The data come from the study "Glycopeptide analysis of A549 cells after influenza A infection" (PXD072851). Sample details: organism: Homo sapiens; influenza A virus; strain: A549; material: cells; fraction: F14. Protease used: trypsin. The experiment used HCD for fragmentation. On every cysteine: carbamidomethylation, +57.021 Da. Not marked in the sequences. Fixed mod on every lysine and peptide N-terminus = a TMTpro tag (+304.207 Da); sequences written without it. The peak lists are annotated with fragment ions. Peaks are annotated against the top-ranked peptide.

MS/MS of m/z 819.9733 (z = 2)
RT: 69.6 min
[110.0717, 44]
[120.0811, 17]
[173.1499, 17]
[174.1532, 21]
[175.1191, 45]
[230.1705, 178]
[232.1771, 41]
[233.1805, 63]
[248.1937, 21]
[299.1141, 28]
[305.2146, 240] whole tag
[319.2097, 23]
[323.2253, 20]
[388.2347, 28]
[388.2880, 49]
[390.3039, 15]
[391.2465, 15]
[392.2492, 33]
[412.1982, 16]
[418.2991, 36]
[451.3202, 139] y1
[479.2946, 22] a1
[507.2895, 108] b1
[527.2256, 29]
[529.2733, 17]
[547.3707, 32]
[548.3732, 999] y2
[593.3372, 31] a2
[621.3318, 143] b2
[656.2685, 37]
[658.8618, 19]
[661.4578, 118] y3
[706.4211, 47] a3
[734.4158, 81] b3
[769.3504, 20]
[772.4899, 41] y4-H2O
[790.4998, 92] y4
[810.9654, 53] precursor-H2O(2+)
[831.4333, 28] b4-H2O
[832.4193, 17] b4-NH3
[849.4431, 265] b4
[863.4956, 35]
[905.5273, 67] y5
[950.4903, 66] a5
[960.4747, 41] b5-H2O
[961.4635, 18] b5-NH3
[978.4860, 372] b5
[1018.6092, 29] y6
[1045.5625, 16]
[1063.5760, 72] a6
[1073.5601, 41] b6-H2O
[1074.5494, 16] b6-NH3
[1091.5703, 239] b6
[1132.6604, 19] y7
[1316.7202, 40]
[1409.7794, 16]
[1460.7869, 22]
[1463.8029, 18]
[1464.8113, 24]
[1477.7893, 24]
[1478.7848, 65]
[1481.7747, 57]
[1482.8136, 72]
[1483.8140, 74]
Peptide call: W[+15.9949]NLDELPK
Confidence in the match: very likely
Mods: oxidation on W1
Chemical formula: C63[13C]14H121N13[15N]4O21
Calculated mass: 1637.9274 Da
Error: +2.8 ppm
Matched intensity: 72%
Bonds covered: 7 of 7
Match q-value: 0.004
From protein: Probable ATP-dependent RNA helicase DDX5 (DDX5, P17844)
Residues: 46-53
Neutral mass: 1637.932 Da
Residues whose order the peaks leave open: none